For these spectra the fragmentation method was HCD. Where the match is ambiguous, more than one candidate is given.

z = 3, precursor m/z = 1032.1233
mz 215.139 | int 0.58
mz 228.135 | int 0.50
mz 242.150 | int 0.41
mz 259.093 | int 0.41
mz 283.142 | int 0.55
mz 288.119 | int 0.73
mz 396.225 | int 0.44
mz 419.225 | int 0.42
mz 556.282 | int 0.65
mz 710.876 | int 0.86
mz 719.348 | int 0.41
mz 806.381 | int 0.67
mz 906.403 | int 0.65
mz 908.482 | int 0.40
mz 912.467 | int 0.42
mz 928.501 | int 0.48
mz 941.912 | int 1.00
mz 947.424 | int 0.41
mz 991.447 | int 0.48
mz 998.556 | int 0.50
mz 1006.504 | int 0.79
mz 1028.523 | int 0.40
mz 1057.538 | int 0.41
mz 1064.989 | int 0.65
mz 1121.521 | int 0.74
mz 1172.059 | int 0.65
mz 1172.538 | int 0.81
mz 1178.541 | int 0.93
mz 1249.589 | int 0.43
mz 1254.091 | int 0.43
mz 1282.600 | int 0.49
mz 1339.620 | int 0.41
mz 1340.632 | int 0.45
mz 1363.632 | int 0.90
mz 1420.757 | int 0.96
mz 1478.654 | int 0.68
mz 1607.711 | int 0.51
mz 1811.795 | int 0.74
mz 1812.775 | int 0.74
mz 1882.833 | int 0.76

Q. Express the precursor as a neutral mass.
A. It comes to 3093.348 Da, via (m/z − 1.00728) × 3.

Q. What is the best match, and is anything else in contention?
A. SAEEDGYTLFVAGFEDGGAGDSLSYHSGQK
Conf.: confident, 99%
Competing matches: none in contention

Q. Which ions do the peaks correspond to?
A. 215.139 -> int. TL | 228.135 -> int. VAG | 259.093 -> int. EE | 288.119 -> b3 | 419.225 -> y4 | 556.282 -> y5 | 719.348 -> y6 | 806.381 -> y7 | 906.403 -> y18 2+ | 941.912 -> y19 2+ | 991.447 -> y20 2+ | 1006.504 -> y9 | 1064.989 -> y21 2+ | 1121.521 -> y10 | 1172.059 -> y23 2+ | 1178.541 -> y11 | 1249.589 -> y12 | 1339.620 -> y26 2+ | 1363.632 -> y14 | 1478.654 -> y15 | 1607.711 -> y16 | 1811.795 -> y18 | 1882.833 -> y19

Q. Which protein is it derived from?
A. Microfibril-associated glycoprotein 4 (MFAP4, P55083), residues 155 to 184.

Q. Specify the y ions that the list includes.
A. y4, y5, y6, y7, y9, y10, y11, y12, y14, y15, y16, y18, y19, y20, y21, y23 and y26.

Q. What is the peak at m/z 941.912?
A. m/z 941.912: y19 2+, the last 19 residues (AGFEDGGAGDSLSYHSGQK), charge 2+.